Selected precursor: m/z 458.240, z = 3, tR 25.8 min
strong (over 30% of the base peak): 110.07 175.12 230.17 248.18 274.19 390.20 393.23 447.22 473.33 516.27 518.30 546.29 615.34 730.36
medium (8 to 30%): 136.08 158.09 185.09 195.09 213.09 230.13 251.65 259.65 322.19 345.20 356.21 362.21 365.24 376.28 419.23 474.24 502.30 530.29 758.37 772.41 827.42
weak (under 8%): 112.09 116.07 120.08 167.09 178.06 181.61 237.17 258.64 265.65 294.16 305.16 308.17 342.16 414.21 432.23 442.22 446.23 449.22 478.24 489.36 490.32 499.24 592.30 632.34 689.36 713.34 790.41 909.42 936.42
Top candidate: (+229.16)-C(+57.02)GVPDVGHFR (confidence 99%)
Mods: a TMT 6/10/11-plex tag on the N-terminus and carbamidomethylation on C1; Matched intensity: 66%; Backbone bonds with an ion: 9 of 9; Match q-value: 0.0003; Organism: Homo sapiens; Observed mass: 1371.698 Da; Residues whose order the peaks leave open: none
Fragment assignments: 175.12: y1, 322.19: y2, 230.13: y3++, 516.27: y4, 258.64: y4++, 615.34: y5, 308.17: y5++, 730.36: y6, 827.42: y7, 414.21: y7++, 390.20: b1, 447.22: b2, 546.29: b3, 758.37: b5, 158.09: y1-NH3, 305.16: y2-NH3, 442.22: y3-NH3, 499.24: y4-NH3, 713.34: y6-NH3, 362.21: a1, 419.23: a2, 518.30: a3, 167.09: int GH-CO, 185.09: int PD-CO, 195.09: int GH, 213.09: int PD, 294.16: int VGH, 342.16: int GHF, 110.07: imm. H, 112.09: imm. R-NH3, 120.08: imm. F, 230.17: intact tag

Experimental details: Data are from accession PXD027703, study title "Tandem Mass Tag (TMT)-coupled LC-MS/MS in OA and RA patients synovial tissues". Source species: Homo sapiens. Cleaved with trypsin. Fragmentation was carried out by HCD, with Q Exactive as the instrument.